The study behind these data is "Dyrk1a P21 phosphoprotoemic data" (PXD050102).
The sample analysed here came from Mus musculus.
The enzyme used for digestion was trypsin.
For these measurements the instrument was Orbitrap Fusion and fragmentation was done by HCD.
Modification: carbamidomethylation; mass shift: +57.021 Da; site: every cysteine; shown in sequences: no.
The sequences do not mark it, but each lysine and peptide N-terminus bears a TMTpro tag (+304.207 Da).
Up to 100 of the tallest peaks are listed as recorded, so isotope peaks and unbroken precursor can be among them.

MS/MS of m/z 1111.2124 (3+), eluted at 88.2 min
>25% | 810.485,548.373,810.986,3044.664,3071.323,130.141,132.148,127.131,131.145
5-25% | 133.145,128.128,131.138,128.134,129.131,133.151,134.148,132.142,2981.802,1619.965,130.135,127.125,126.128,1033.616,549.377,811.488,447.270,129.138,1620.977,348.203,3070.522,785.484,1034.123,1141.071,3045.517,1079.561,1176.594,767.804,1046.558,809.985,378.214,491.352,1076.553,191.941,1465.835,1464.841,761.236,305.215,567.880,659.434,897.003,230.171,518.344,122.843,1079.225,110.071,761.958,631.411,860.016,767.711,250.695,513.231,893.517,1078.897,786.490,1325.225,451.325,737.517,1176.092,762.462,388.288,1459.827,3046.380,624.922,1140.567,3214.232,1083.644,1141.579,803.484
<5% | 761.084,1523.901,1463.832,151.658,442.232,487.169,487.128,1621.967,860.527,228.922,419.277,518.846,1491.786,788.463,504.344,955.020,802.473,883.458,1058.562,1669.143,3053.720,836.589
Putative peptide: KVAQVLS[+79.9663]CEGEDEDEAPGT[+79.9663]PK
P(correct): 99%
Error: +7.2 ppm
Intensity explained: 45%
Cleavages seen: 7 of 20
Observed mass: 3330.615 Da
Order taken from the database: A3-Q4, L6-A16, P17-T19
What each peak is:
451.325 y1
548.373 y2
883.458 y5
442.232 y5(2+)
737.517 b1
836.589 b2
518.344 b4(2+)
567.880 b5(2+)
631.411 y3-98
785.484 y5-98
1140.567 b15-98(2+)
1176.092 b16-98(2+)
305.215 whole tag
126.128 tag reporter
127.125 tag reporter
127.131 tag reporter
128.128 tag reporter
128.134 tag reporter
129.131 tag reporter
129.138 tag reporter
130.135 tag reporter
130.141 tag reporter
131.138 tag reporter
131.145 tag reporter
132.142 tag reporter
132.148 tag reporter
133.145 tag reporter
133.151 tag reporter
134.148 tag reporter
518.846 b4(2+) M+1
549.377 y2 M+1
786.490 y5-98 M+1
1141.071 b15-98(2+) M+1
1141.579 b15-98(2+) M+2
1176.594 b16-98(2+) M+1